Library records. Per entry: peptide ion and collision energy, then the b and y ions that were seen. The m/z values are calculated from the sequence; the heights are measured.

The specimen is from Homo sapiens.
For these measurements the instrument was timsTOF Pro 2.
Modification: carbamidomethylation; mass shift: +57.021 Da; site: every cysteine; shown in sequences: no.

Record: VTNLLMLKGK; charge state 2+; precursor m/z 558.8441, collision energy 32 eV
201.123/114 b2
204.134/82 y2
315.166/311 b3
332.229/380 y3
428.250/259 b4
445.313/371 y4
541.334/83 b5
576.354/904 y5
672.375/216 b6
689.438/999 y6
785.459/37 b7
802.522/544 y7
916.565/458 y8
970.575/10 b9
1017.612/256 y9

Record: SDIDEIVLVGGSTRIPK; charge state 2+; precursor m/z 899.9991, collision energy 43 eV
244.166/231 y2
316.150/118 b3
357.250/116 y3
431.177/122 b4
513.351/121 y4
560.220/386 b5
614.398/176 y5
673.304/696 b6
701.430/125 y6
758.452/243 y7
772.372/480 b7
815.473/999 y8
885.456/257 b8
914.542/525 y9
984.525/309 b9
1027.626/382 y10
1041.546/59 b10
1098.568/82 b11
1126.694/354 y11
1185.600/50 b12
1239.778/79 y12
1368.821/58 y13
1442.749/55 b14
1483.848/66 y14
1555.833/120 b15
1596.932/43 y15

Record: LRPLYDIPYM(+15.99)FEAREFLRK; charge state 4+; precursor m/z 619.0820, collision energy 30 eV
270.192/192 b2
322.200/167 b5^2+
379.713/244 b6^2+
436.255/21 b7^2+
460.277/158 y7^2+
480.329/219 b4
484.782/314 b8^2+
598.333/120 y9^2+
639.831/137 b10^2+
643.393/207 b5
671.850/179 y10^2+
753.382/264 y11^2+
758.420/999 b6
777.887/217 b12^2+
801.909/577 y12^2+
858.451/139 y13^2+
871.504/415 b7
915.964/34 y14^2+
997.496/188 y15^2+

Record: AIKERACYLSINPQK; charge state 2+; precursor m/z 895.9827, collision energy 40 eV
372.224/551 y3
486.267/999 y4
598.367/850 b5
686.383/488 y6
799.467/433 y7
992.498/456 b8
1193.598/173 y10
1419.741/409 b12

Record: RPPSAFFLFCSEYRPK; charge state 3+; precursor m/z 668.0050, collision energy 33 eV
244.166/44 y2
254.161/42 b2
255.145/49 b5^2+
282.169/73 y4^2+
328.679/100 b6^2+
346.690/101 y5^2+
351.214/36 b3
390.206/85 y6^2+
400.267/111 y3
402.214/231 b7^2+
438.246/57 b4
458.756/331 b8^2+
470.221/376 y7^2+
509.283/257 b5
532.290/123 b9^2+
543.755/313 y8^2+
563.330/264 y4
600.298/114 y9^2+
612.305/24 b10^2+
655.821/29 b11^2+
656.352/677 b6
673.832/36 y10^2+
692.373/288 y5
720.342/45 b12^2+
747.366/47 y11^2+
779.405/766 y6
782.884/32 y12^2+
801.874/30 b13^2+
803.420/999 b7
826.401/48 y13^2+
874.927/34 y14^2+
879.925/157 b14^2+
916.504/814 b8
923.453/53 y15^2+
939.435/779 y7
1063.572/274 b9
1086.504/396 y8
1199.588/106 y9
1223.603/56 b10
1310.635/61 b11
1346.656/31 y10
1439.678/30 b12

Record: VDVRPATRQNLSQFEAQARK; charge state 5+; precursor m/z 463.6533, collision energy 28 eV
303.214/156 y2
370.208/544 b7^2+
374.251/348 y3
448.259/277 b8^2+
470.272/363 b4
502.310/640 y4
569.310/331 b10^2+
573.347/498 y5
669.368/420 b12^2+
702.389/999 y6
849.458/420 y7
871.453/267 b15^2+